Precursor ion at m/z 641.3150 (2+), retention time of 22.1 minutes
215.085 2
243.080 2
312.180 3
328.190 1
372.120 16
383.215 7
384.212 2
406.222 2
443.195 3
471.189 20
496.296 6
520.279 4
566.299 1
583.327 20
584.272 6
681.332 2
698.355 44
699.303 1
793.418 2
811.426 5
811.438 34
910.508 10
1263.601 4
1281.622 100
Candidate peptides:
1. C(+39.99)VEVLDSIAHR	75%
Precursor neutral mass: 1280.615 Da
Fragment assignments:
312.180,y2
383.215,y3
496.296,y4
583.327,y5
698.355,y6
811.438,y7
406.222,y7(2+)
910.508,y8
520.279,y9(2+)
243.080,b2
372.120,b3
471.189,b4
584.272,b5
699.303,b6
566.299,y5-17
681.332,y6-17
793.418,y7-18
215.085,a2
443.195,a4
1281.622,parent

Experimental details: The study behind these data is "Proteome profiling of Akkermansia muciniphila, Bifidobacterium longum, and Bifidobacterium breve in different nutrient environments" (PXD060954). Sample origin: Akkermansia muciniphila ATCC BAA-835. Experimental condition: strain: ATCC BAA-835; treatment: monoculture; medium: BHI base medium; material: cell pellet; time: 24 h. Digest: trypsin. Source instrument: timsTOF Pro.